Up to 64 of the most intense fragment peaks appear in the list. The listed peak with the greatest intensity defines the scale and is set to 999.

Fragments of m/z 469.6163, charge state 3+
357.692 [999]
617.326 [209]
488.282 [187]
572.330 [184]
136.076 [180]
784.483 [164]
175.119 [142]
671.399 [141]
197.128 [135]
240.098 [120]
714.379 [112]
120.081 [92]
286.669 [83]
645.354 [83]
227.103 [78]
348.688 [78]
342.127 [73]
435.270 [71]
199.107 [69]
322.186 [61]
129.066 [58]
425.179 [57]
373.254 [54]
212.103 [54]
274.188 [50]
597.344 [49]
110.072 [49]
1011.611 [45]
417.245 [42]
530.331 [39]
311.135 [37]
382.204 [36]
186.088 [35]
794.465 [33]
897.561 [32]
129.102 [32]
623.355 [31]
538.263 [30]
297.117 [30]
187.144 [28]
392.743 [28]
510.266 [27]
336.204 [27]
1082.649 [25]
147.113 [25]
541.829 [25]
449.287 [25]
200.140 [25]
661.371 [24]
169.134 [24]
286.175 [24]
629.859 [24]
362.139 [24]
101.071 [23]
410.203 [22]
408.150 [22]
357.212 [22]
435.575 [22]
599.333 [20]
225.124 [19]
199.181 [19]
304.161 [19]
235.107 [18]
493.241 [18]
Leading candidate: IT[Dehydrated]QANILVHIFR
Conf.: 0.85
PTMs: dehydration on T2 | Formula: C66H107N19O15 | Taxon: Psylliodes chrysocephalus | Order not shown by the fragments: I1-T2
Assigned peaks:
  572.330 y4
  784.483 y6
  175.119 y1
  671.399 y5
  197.128 b2
  120.081 immonium F
  286.669 y4^2
  435.270 y3
  322.186 y2
  597.344 y10-NH3^2
  110.072 immonium H
  1011.611 y8
  897.561 y7
  623.355 b6
  392.743 y6^2
  510.266 b5
  336.204 y5^2
  1082.649 y9
  541.829 y9^2
  449.287 y7^2
  169.134 a2
  101.071 immonium Q
  493.241 b5-NH3

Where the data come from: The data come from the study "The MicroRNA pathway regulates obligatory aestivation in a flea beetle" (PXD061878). The biological source of the sample is Psylliodes chrysocephalus. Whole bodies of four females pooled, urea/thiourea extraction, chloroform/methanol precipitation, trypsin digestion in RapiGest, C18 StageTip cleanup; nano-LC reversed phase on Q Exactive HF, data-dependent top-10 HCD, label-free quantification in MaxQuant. Recorded for this sample: material: whole body, adult females (pool of 4). Digested with trypsin. Note that fragmentation was by HCD.